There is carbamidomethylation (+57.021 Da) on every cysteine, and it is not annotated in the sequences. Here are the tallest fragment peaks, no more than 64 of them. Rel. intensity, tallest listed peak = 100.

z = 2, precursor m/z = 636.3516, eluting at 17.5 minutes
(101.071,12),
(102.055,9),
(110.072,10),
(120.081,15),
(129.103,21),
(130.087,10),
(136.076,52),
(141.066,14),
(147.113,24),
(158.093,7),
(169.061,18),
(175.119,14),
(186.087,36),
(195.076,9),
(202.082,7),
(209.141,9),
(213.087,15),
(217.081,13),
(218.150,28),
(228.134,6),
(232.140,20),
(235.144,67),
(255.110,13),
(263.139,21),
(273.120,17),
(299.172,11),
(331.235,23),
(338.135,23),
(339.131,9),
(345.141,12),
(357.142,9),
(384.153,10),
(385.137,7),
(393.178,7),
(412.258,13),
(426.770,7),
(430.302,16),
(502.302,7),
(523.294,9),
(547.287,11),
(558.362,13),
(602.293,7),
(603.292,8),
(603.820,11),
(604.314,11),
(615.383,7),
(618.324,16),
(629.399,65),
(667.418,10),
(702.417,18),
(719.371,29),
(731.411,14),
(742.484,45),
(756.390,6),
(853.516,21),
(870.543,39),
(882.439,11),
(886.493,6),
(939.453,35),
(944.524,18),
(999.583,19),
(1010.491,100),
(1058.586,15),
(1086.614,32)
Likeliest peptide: ANSEQIAQVIAK, probability 99%
Elemental formula: C54H94N16O19
Source protein: N-succinylglutamate 5-semialdehyde dehydrogenase (astD, Q9KNW4)
Protein's organism: Vibrio cholerae
Residues whose order the peaks leave open: A1-N2
What each peak is: 101.071 is Imm-Q; 102.055 is Imm-E; 129.103 is y1-H2O+; 130.087 is y1-NH3+; 147.113 is y1+; 158.093 is a2+; 169.061 is b2-NH3+; 186.087 is b2+; 218.150 is y2+; 255.110 is b3-H2O+; 273.120 is b3+; 299.172 is internal-AQV; 331.235 is y3+; 345.141 is internal-SEQ; 384.153 is b4-H2O+; 385.137 is b4-NH3+; 412.258 is internal-IAQV; 430.302 is y4+; 558.362 is y5+; 629.399 is y6+; 742.484 is y7+; 853.516 is y8-NH3+; 870.543 is y8+; 999.583 is y9+; 1086.614 is y10+
Looks chimeric with: YVAGYTASLDGR [z=2] - 175.119 is y1+; 232.140 is y2+; 263.139 is b2+; 547.287 is y5+; 618.324 is y6+; 719.371 is y7+; 882.439 is y8+; 939.453 is y9+; 1010.491 is y10+

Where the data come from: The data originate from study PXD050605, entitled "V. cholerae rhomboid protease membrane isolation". The specimen is from Vibrio cholerae O1 biovar El Tor str. N16961. The sample: strain: N16961; material: membrane fraction; fraction: gel band 10. Proteolysis was carried out with trypsin. Measured on Orbitrap Fusion Lumos.